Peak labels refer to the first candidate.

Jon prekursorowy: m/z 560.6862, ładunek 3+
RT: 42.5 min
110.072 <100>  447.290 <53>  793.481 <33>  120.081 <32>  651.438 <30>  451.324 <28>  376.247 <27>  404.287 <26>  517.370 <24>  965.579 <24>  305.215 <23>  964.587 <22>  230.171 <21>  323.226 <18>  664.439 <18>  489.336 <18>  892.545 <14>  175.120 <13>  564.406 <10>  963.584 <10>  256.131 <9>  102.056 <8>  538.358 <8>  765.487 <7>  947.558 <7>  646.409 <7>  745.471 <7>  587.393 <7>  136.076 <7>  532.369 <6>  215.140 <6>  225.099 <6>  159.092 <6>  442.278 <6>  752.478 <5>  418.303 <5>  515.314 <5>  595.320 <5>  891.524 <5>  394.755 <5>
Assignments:
451.324 → y1+
564.406 → y2+
651.438 → y3+
394.755 → y4++
404.287 → b1+
517.370 → b2+
664.439 → b3+
793.481 → b4+
892.545 → b5+
515.314 → b6++
765.487 → a4+
225.099 → internal HS
102.056 → imm(E)
110.072 → imm(H)
120.081 → imm(F)
305.215 → intact tag
Peptide: [TMTpro]-VLFEVHSLK[TMTpro]
Confidence in the match: 99%
Modifications: a TMTpro tag on the N-terminus and a TMTpro tag on K9 | Explained intensity: 55% | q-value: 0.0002 | Protein match: Nuclear receptor-binding protein 2 (Nrbp2, Q91V36) | Residues: 303-311 | Observed mass: 1679.037 Da

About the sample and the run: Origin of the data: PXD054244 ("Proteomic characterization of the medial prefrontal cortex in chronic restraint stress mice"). Organism(s): Mus musculus. Sample conditions: material: medial prefrontal cortex. Peptides were produced with trypsin as the protease. MS instrument: Orbitrap Fusion Lumos.